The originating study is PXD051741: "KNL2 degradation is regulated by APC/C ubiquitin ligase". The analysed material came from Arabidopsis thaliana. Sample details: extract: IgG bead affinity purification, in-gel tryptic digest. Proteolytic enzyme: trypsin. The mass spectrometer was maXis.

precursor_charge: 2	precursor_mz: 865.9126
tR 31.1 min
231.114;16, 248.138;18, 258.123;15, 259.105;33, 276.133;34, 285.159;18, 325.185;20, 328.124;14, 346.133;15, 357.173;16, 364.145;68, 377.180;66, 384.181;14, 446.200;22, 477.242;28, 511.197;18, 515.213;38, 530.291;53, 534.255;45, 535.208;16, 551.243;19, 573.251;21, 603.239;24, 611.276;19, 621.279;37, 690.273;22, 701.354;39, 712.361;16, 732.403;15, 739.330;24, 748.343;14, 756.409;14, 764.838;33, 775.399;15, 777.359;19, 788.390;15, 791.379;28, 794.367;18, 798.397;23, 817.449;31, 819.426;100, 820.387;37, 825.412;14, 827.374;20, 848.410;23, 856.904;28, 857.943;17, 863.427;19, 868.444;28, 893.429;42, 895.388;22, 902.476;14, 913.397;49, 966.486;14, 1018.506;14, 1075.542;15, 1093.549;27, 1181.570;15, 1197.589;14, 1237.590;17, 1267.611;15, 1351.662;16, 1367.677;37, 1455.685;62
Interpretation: QFTSSSSIKGSSGLGGGSS
Confidence: very strong, 98%
Not ruled out: none
Chemical formula: C70H115N21O30; Explained intensity: 39%; Backbone bonds with an ion: 10 of 18; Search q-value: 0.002; Protein match: Keratin, type I cytoskeletal 17 (KRT17, Q04695); Neutral mass: 1729.811 Da; Cleavage: one end was not made by the enzyme; Residues whose order the peaks leave open: Q1-F2, S7-I8, G10-S11, G13-L14, G15-S19
Annotation: 364.15 is y5, 377.18 is b3, 1455.69 is y17, 534.26 is y7, 893.43 is y11, 820.39 is b8-H2O, 1367.68 is b14, 621.28 is y8, 276.13 is b2, 259.11 is b2-NH3, 856.90 is parent-H2O(2+), 1093.55 is y13, 446.20 is b4-H2O, 551.24 is b5, 248.14 is a2, 258.12 is b2-H2O, 346.13 is y5-H2O, 1267.61 is y15, 1075.54 is y13-H2O, 966.49 is b9